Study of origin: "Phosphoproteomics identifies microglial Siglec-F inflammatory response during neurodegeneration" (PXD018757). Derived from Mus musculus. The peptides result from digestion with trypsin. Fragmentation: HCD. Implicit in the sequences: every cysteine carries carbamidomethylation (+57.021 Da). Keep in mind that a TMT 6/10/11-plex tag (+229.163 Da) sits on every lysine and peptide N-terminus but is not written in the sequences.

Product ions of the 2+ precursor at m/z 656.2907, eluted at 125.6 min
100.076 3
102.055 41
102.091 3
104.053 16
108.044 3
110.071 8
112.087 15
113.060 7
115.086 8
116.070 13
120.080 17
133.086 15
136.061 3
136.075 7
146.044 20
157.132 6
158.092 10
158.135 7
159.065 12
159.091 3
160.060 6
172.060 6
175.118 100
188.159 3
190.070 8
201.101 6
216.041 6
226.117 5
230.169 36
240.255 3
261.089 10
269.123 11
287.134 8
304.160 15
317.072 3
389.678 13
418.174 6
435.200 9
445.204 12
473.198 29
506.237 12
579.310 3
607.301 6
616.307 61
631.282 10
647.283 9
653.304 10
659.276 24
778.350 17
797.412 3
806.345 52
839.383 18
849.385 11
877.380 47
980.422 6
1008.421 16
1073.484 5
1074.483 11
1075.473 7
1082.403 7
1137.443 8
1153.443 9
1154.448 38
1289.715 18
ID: Y[Phospho]WFAMER
Posterior probability: 99%
Chemical formula: C56[13C]4H84N12[15N]O16PS | Monoisotopic mass: 1310.5722 Da | Matched intensity: 63% | Bonds covered: 6 of 6 | Protein's organism: Mus musculus | Precursor neutral mass: 1310.567 Da | Residues the ladder does not order: none
What each peak is: 175.118 y1 | 304.160 y2 | 435.200 y3 | 506.237 y4 | 653.304 y5 | 839.383 y6 | 473.198 b1 | 659.276 b2 | 806.345 b3 | 877.380 b4 | 1008.421 b5 | 158.092 y1-NH3 | 287.134 y2-NH3 | 418.174 y3-NH3 | 445.204 a1 | 631.282 a2 | 778.350 a3 | 849.385 a4 | 980.422 a5 | 607.301 precursor-H3PO4²⁺ | 647.283 precursor-H2O²⁺ | 261.089 int ME | 102.055 imm E | 104.053 imm M | 112.087 imm R-NH3 | 120.080 imm F | 136.075 imm Y | 159.091 imm W | 216.041 imm Y(ph) | 230.169 tag ion